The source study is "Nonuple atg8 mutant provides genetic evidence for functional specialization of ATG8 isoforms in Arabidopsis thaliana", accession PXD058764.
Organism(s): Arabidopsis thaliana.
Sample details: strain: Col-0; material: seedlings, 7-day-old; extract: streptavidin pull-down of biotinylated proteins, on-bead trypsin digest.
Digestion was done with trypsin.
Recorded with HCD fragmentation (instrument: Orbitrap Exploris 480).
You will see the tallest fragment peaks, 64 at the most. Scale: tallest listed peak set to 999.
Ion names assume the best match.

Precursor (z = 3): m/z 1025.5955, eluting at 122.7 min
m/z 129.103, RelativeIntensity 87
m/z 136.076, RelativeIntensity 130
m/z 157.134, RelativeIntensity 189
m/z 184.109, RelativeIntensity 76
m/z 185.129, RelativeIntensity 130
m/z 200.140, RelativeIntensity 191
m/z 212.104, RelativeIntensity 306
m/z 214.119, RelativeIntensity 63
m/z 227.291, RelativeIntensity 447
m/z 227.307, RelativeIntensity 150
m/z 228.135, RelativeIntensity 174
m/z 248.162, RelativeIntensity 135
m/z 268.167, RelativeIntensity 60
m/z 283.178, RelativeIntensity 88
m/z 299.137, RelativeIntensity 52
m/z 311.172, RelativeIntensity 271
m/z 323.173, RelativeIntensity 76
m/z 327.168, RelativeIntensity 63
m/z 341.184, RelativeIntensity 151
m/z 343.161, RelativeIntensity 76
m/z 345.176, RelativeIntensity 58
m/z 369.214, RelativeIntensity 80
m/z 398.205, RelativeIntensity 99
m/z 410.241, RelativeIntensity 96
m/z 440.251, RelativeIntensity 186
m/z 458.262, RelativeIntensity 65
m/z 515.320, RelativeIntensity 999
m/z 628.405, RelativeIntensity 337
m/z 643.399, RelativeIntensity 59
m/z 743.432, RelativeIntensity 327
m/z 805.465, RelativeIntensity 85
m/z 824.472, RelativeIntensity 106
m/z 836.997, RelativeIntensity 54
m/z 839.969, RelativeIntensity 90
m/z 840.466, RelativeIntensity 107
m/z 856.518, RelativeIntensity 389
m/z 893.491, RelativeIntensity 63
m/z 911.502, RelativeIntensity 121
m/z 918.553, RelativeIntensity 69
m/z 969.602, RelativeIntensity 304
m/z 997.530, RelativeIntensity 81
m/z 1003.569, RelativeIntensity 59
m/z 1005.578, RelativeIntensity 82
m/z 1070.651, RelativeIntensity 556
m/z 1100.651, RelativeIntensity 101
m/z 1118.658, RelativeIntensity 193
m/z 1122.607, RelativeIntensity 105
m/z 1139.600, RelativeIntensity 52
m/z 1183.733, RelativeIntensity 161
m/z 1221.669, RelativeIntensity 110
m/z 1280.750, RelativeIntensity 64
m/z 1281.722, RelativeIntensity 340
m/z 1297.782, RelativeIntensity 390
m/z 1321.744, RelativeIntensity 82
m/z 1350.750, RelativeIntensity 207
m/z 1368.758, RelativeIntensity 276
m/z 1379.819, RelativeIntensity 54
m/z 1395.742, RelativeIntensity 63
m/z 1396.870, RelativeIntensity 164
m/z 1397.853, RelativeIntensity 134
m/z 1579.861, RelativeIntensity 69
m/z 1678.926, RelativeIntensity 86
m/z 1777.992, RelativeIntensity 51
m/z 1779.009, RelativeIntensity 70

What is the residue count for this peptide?
Residues: 29.

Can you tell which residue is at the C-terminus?
Lysine, written K.

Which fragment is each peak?
m/z 248.16: y2
m/z 515.32: y5
m/z 628.41: y6
m/z 743.43: y7
m/z 856.52: y8
m/z 969.60: y9
m/z 1070.65: y10
m/z 1183.73: y11
m/z 1297.78: y12
m/z 185.13: b2
m/z 458.26: b5
m/z 805.47: b8
m/z 918.55: b9
m/z 1005.58: b10
m/z 1118.66: b11
m/z 1281.72: b12
m/z 1368.76: b13
m/z 1579.86: b15
m/z 1678.93: b16
m/z 839.97: b16^2
m/z 1777.99: b17
m/z 129.10: y1-H2O
m/z 1280.75: y12-NH3
m/z 1379.82: y13-NH3
m/z 341.18: b4-H2O
m/z 440.25: b5-H2O
m/z 1100.65: b11-H2O
m/z 1350.75: b13-H2O
m/z 157.13: a2
m/z 184.11: internal PN-CO
m/z 200.14: internal NL-CO
m/z 212.10: internal PN
m/z 214.12: internal NV
m/z 228.14: internal NL
m/z 268.17: internal LPG
m/z 299.14: internal SPN
m/z 311.17: internal PNV
m/z 369.21: internal PGLT
m/z 398.21: internal SPNV
m/z 410.24: internal PNVV
m/z 136.08: imm Y
m/z 840.47: b16^2 isotope
m/z 1779.01: b17 isotope

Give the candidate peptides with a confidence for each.
AISSVPIHLSIYSPNVVNLTLIDLPGLTK
How sure: 90%

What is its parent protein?
Phragmoplastin DRP1A (DRP1A, P42697), residues 120 to 148; it is shared, with other genes numbering 1.

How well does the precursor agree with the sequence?
The calculated m/z equals 1025.5882; accordingly, the error equals +7.1 ppm.

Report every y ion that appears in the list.
y2, y5, y6, y7, y8, y9, y10, y11 and y12.

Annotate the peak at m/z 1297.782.
The signal at m/z 1297.782 is annotated y12: the last 12 residues (NLTLIDLPGLTK), charge 1+.